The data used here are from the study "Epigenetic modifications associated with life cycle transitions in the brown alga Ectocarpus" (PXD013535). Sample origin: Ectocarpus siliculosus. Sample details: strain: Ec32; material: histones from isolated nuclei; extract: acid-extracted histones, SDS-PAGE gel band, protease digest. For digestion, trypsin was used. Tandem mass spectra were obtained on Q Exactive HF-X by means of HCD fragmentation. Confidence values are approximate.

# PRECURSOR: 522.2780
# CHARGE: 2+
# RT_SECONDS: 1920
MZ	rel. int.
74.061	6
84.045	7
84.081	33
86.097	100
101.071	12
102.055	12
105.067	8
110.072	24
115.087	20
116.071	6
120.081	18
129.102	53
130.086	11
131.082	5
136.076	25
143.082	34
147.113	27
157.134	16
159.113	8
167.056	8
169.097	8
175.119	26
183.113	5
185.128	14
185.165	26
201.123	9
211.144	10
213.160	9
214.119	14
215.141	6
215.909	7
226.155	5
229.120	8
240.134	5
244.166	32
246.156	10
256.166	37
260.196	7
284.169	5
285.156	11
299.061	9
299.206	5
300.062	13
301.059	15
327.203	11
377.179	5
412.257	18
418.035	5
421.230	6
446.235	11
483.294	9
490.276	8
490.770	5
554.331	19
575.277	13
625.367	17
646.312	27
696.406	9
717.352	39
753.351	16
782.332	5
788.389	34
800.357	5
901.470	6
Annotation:
| m/z | ion |
|---|---|
| 84.045 | imm(E-H2O) |
| 86.097 | imm(L/I) |
| 102.055 | imm(E) |
| 115.087 | a2+ |
| 143.082 | b2+ |
| 175.119 | y1+ |
| 214.119 | int AAA |
| 246.156 | y2+ |
| 256.166 | b3+ |
| 299.206 | a4+ |
| 327.203 | b4+ |
| 446.235 | y4+ |
| 575.277 | y5+ |
| 646.312 | y6+ |
| 717.352 | y7+ |
| 788.389 | y8+ |
| 901.470 | y9+ |
Top hit: AALAAAEAEAR
How sure: 99%
Calculated monoisotopic mass: 1042.5407 Da; Precursor neutral mass: 1042.541 Da